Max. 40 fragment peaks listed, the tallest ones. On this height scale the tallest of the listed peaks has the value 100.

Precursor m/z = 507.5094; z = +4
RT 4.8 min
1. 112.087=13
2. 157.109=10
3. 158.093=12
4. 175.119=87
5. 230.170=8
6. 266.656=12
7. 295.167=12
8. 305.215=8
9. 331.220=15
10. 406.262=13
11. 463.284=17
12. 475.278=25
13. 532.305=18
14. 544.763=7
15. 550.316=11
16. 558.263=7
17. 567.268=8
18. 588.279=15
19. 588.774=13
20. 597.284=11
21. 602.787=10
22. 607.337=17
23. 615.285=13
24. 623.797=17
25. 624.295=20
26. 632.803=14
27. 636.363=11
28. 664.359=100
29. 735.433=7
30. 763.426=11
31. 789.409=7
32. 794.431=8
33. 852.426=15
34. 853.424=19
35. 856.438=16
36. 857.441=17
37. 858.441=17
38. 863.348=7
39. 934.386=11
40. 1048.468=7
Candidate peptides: {"(tmtpro)-TGSGGVASSSESNRDRR": "99%"}
Intensity explained: 67%; Cleavages seen: 9 of 16; Source protein: Splicing factor 3A subunit 2 (SF3A2, Q15428); Protein positions: 11-27; Measured neutral mass: 2026.008 Da; Residues the ladder does not order: S8-D15
Marked peaks: y1 at 175.119, y2 at 331.220, y10 2+ at 597.284, y11 2+ at 632.803, b1 at 406.262, b2 at 463.284, b3 at 550.316, b4 at 607.337, b5 at 664.359, b6 at 763.426, y1-H2O at 157.109, y1-NH3 at 158.093, y9-H2O 2+ at 544.763, y10-H2O 2+ at 588.279, y10-NH3 2+ at 588.774, y11-H2O 2+ at 623.797, y11-NH3 2+ at 624.295, b3-H2O at 532.305, a5 at 636.363, a6 at 735.433, immonium R-NH3 at 112.087, whole tag at 305.215

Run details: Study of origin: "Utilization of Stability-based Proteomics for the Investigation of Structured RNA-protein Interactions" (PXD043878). Derived from Homo sapiens. Sample details: strain: LNCaP; material: nuclear lysate. The proteins were cleaved with trypsin. The instrument in this experiment was Orbitrap Exploris 480; ions were fragmented by HCD.